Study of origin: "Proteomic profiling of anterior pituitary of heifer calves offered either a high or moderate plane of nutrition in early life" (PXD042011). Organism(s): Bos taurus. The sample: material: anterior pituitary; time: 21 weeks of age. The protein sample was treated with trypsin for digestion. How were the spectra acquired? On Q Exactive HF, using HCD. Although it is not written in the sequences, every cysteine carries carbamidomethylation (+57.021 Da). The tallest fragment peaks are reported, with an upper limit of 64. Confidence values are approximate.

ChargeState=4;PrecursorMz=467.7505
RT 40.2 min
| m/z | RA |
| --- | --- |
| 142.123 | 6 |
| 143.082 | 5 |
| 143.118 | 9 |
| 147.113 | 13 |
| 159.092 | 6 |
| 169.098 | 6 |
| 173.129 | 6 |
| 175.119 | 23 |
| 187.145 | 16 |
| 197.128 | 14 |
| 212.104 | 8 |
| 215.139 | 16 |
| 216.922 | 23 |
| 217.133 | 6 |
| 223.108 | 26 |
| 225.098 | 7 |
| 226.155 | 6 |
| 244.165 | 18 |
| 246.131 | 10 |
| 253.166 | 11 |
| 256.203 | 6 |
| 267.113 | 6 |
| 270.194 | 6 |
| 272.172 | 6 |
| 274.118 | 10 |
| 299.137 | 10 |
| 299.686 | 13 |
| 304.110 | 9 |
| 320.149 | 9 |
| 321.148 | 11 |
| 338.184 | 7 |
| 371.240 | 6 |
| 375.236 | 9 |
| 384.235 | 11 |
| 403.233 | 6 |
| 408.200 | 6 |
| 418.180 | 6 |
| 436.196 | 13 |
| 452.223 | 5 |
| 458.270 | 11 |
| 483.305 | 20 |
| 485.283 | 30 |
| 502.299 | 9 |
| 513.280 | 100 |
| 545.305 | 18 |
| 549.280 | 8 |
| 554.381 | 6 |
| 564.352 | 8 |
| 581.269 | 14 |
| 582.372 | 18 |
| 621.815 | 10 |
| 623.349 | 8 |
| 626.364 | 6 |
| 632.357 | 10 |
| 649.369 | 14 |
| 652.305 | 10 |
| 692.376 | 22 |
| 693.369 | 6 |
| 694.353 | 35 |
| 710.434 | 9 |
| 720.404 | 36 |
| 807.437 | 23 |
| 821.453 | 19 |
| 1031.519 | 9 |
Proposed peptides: {"LRNEIPNSHILDQYR": "99%"}
Modifications: none | Chemical formula: C81H130N26O25 | Theoretical neutral mass: 1866.9700 Da | Precursor error: +1.5 ppm | Backbone bonds with an ion: 10 of 14 | Protein match: Cystathionine beta-synthase (CBS, A0A3Q1LSY7) | Protein's organism: Bos taurus | Precursor neutral mass: 1866.973 Da
Interpreted peaks: y1 175.119, b2-NH3 253.166, b2 270.194, int(PNS) 299.137, y2 338.184, b3 384.235, int(PNSH) 436.196, int(NSHI) 452.223, a4 485.283, b4 513.280, int(PNSHI) 549.280, y4 581.269, y10++ 621.815, b5 626.364, b12-NH3++ 693.369, y5 694.353, y6 807.437, y8 1031.519
Probable co-eluting peptide: VRVGAVQFSSVPR, charge 3, m/z 467.94; its peaks: y2 272.172, y3 371.240, y4 458.270, b5 483.305, y5 545.305, b6 582.372, y6 692.376, b7 710.434